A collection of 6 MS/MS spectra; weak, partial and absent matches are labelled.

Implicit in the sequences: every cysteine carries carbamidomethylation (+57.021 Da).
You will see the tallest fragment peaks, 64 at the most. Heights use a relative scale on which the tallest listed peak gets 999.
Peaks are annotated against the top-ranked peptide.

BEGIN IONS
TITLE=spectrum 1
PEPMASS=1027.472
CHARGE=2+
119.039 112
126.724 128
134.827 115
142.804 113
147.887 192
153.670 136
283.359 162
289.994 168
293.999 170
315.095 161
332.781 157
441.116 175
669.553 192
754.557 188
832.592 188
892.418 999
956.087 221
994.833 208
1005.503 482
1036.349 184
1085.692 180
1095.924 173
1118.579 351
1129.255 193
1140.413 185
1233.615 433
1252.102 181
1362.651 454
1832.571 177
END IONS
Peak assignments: 892.42 [y8], 1005.50 [y9], 1118.58 [y10], 1233.62 [y11], 1362.65 [y12]
Peptide matches: {"VSENDFEDLLSNQGFSSR[Label:13C(6)15N(4)]": "90%"}
Cleavages seen: 5 of 17 | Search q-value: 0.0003 | Observed mass: 2052.929 Da

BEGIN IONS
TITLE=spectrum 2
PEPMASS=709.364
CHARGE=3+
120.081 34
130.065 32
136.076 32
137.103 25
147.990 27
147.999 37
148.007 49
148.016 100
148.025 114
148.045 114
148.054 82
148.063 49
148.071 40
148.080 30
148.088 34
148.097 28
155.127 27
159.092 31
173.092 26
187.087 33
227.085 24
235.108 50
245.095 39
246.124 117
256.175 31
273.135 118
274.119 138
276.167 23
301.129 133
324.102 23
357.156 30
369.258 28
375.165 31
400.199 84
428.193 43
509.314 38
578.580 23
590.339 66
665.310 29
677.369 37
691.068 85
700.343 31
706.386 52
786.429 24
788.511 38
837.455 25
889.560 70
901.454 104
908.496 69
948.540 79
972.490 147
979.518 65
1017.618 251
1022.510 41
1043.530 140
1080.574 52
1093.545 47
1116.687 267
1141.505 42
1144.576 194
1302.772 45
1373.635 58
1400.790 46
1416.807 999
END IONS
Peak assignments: 120.08 [imm F], 155.13 [y1], 235.11 [a2], 245.10 [b2-H2O], 590.34 [y6], 677.37 [y7], 979.52 [b9]
Peptide matches: {"DFVAPHLAQPTGSQSPPPGSK[Label:13C(6)15N(2)]": "30%", "AFSQSSALIQHQRTHTGEK": "10%", "none of these": "60%"}
More than one sequence is compatible with the scan.
Observed mass: 2125.070 Da

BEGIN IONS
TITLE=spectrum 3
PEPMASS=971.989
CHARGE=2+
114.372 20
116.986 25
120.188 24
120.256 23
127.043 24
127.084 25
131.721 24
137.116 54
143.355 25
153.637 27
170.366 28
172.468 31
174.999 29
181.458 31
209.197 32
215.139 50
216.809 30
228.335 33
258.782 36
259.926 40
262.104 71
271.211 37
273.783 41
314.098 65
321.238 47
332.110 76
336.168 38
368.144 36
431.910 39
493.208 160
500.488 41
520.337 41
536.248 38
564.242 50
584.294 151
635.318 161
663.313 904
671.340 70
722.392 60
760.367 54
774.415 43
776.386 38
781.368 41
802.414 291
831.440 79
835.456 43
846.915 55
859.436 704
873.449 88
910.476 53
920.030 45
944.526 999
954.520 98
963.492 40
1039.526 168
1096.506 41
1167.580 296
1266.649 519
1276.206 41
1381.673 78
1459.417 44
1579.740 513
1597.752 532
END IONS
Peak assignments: 215.14 [y2-H2O], 314.10 [internal DDT-H2O], 321.24 [b3], 332.11 [internal DDT], 584.29 [b11++], 722.39 [b7], 846.92 [b16-H2O++], 910.48 [b9], 1039.53 [b10], 1167.58 [b11], 1266.65 [b12], 1381.67 [b13], 1579.74 [b15-H2O], 1597.75 [b15]
Peptide matches: {"K[Label:13C(6)15N(2)]LASQADSTEQVDDTILT": "90%"}
Cleavages seen: 8 of 17 | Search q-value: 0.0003 | Observed mass: 1941.963 Da

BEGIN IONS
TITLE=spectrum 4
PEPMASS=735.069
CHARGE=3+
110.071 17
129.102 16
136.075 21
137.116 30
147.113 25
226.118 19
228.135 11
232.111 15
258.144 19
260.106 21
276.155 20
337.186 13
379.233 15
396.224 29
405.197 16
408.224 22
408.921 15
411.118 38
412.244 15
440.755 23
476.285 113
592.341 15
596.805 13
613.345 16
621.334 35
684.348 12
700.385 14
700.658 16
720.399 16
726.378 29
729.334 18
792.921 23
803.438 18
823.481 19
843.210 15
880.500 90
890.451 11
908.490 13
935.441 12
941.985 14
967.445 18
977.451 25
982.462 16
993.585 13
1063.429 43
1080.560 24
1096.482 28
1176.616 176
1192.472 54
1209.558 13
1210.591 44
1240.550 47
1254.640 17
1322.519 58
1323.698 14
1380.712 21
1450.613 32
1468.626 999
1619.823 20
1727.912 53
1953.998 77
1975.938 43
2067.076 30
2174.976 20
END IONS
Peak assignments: 110.07 [imm H], 379.23 [y3], 412.24 [y7++], 440.76 [y8++], 476.29 [y4], 596.81 [b12-H2O++], 613.35 [y5], 823.48 [y7], 880.50 [y8], 908.49 [b9], 941.99 [y18++], 993.59 [y9], 1323.70 [b13], 1380.71 [b14], 1727.91 [b17], 1954.00 [y19], 2067.08 [y20]
Peptide matches: {"K[Label:13C(6)15N(2)]LASQGDSISSQLGPIHPPPR[Label:13C(6)15N(4)]": "99%"}
Cleavages seen: 10 of 20 | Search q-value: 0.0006 | Observed mass: 2202.185 Da

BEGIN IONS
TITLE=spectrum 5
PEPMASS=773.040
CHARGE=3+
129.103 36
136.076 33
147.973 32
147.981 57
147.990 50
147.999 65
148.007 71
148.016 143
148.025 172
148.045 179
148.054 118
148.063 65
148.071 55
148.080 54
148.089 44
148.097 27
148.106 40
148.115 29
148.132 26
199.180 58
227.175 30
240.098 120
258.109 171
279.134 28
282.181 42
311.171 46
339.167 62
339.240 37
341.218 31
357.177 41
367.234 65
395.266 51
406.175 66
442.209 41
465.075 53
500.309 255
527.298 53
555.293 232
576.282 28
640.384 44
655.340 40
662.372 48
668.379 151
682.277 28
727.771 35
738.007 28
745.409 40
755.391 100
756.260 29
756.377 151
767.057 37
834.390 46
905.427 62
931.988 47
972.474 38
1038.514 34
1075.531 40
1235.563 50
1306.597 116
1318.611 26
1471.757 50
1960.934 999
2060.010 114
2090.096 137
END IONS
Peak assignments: 136.08 [imm Y], 240.10 [b2-H2O], 258.11 [b2], 339.17 [b3-H2O], 357.18 [b3], 834.39 [y6], 905.43 [y7], 1075.53 [y9], 1235.56 [y10], 1306.60 [y11], 1960.93 [y18], 2060.01 [y19]
Peptide matches: {"EQVPSLGSNVACGLAYTDYHK[Label:13C(6)15N(2)]": "90%"}
Cleavages seen: 7 of 20 | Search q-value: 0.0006 | Observed mass: 2316.098 Da

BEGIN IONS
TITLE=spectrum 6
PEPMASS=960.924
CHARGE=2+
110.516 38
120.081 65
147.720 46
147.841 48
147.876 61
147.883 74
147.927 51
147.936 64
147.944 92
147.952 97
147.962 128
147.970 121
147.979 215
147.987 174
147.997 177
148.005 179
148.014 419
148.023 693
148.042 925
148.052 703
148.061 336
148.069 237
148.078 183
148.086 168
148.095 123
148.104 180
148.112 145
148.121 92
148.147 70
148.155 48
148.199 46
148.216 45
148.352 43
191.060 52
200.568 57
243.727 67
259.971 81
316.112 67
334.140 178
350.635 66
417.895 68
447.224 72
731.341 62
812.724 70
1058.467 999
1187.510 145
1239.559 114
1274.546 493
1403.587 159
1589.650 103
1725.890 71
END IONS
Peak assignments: 120.08 [imm F], 316.11 [internal DAE], 334.14 [internal AFD], 447.22 [b4], 1058.47 [y10], 1187.51 [y11], 1274.55 [y12], 1403.59 [y13], 1589.65 [y15]
Peptide matches: {"IAFDAESEPNNSSGSMEK[Label:13C(6)15N(2)]": "90%"}
Cleavages seen: 6 of 17 | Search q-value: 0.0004 | Observed mass: 1919.833 Da

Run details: The biological material was derived from Homo sapiens. The digestion used trypsin. The experiment used Orbitrap Fusion Lumos as its mass spectrometer. Multiply charged fragments may be listed at their singly charged m/z, since the data were charge-deconvoluted.